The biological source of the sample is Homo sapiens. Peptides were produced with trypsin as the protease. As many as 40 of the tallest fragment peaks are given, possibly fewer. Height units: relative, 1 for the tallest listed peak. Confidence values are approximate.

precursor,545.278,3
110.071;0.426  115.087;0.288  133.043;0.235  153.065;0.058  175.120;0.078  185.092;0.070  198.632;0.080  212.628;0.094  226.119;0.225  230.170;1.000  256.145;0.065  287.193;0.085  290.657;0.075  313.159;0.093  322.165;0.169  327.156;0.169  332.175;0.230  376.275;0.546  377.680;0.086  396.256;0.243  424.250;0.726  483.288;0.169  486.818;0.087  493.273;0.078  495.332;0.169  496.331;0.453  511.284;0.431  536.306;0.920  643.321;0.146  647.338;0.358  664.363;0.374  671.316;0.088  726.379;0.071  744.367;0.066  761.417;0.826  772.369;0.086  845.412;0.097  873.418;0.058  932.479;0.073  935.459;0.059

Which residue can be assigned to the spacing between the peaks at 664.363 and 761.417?
Peak-to-peak difference 97.054; matches proline (P), residue mass 97.053.

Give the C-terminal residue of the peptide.
Lysine [K].

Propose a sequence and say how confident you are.
[TMT6plex]-GHSC[Carbamidomethyl]TTPQC[Carbamidomethyl]K[TMT6plex]
Estimated confidence: almost certain, 99%

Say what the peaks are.
immonium H = 110.071 | immonium C(cam) = 133.043 | b2++ = 212.628 | internal PQ = 226.119 | whole tag = 230.170 | b3++ = 256.145 | b1 = 287.193 | b4-H2O++ = 327.156 | y1 = 376.275 | b5-H2O++ = 377.680 | a2 = 396.256 | b2 = 424.250 | a3 = 483.288 | b3-H2O = 493.273 | b3 = 511.284 | y2 = 536.306 | a4 = 643.321 | y3-NH3 = 647.338 | y3 = 664.363 | b4 = 671.316 | a5 = 744.367 | y4 = 761.417 | b5 = 772.369 | a6 = 845.412 | b6 = 873.418